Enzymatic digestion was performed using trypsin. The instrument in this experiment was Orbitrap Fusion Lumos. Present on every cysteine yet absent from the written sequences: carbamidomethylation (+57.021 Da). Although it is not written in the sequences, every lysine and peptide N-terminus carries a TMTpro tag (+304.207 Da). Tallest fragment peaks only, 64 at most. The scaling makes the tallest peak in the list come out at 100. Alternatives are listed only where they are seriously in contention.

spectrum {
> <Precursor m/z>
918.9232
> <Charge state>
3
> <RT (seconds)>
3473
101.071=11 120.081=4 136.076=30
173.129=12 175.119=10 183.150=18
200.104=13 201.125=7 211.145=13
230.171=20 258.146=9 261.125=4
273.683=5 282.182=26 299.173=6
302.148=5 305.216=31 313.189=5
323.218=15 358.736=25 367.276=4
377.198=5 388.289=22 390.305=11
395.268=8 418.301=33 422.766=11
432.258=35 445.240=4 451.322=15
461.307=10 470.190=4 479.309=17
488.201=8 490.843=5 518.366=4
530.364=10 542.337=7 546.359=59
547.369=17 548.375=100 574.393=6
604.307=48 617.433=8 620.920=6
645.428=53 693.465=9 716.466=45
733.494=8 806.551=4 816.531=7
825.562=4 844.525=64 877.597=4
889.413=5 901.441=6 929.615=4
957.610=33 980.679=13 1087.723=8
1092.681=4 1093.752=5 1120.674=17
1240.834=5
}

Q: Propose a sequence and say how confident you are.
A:
1. LQVAQLYPIAIFIKPK: very high, 99%

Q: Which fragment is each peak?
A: imm. Q at 101.071, imm. F at 120.081, imm. Y at 136.076, internal-PI-CO at 183.150, internal-AQ at 200.104, internal-PI at 211.145, internal-YP at 261.125, internal-PIA at 282.182, internal-QVA at 299.173, cleaved tag at 305.216, internal-AQL at 313.189, a1 at 390.305, internal-PIAI at 395.268, b1 at 418.301, y1 at 451.322, y3²⁺ at 490.843, a2 at 518.366, y2-H2O at 530.364, internal-PIAIF at 542.337, b2 at 546.359, y2 at 548.375, a3 at 617.433, y5²⁺ at 620.920, b3 at 645.428, internal-FIK at 693.465, b4 at 716.466, internal-IFIK at 806.551, a5 at 816.531, b5 at 844.525, a6 at 929.615, b6 at 957.610, y3 at 980.679, a7 at 1092.681, b7 at 1120.674, y5 at 1240.834

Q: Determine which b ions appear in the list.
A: b1, b2, b3, b4, b5, b6 and b7.

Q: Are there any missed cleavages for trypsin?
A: None were missed.

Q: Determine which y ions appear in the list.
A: y1, y2, y3 and y5.

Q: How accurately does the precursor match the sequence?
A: Calc. m/z 918.9204, error +3.1 ppm.